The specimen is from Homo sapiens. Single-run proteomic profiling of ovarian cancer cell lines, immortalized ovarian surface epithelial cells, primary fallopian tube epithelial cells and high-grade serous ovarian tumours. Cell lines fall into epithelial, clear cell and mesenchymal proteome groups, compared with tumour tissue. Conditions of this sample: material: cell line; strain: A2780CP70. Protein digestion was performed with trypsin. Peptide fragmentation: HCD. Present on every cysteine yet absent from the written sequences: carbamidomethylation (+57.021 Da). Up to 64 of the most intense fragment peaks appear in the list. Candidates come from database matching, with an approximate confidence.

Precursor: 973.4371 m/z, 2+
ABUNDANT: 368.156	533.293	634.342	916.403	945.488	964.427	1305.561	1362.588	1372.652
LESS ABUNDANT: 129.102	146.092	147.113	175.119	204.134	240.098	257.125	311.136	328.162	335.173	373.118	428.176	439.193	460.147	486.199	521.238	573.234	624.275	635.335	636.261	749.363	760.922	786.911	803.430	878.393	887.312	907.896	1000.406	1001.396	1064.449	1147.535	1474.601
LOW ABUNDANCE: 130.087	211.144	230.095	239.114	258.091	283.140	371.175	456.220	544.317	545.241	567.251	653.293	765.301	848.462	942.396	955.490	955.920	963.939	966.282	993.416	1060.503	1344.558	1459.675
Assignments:
945.49  y(9)
964.43  prec-NH3(2+)
634.34  y(6)
916.40  y(17)(2+)
533.29  y(5)
1372.65  y(13)
129.10  y(1)-H2O
460.15  int(PCDS)
573.23  b(5)
1000.41  b(9)
147.11  y(1)
373.12  int(PCD)
486.20  b(4)
428.18  int(DSPQ)
749.36  y(7)
1147.54  y(11)
907.90  y(17)-NH3(2+)
130.09  y(1)-NH3
1459.68  y(14)
211.14  b(2)
545.24  a(5)
963.94  prec-H2O(2+)
1060.50  y(10)
371.18  b(3)
Top candidate: IPCDSPQSDPVDTPTSTK picked at isotope +1 0.90
PTMs: only the fixed ones | Molecular formula: C80H129N21O33S | Calculated mass: 1943.8782 Da | Matched intensity: 49% | Source protein: Proliferation marker protein Ki-67 (MKI67, P46013) | Location: 1249-1266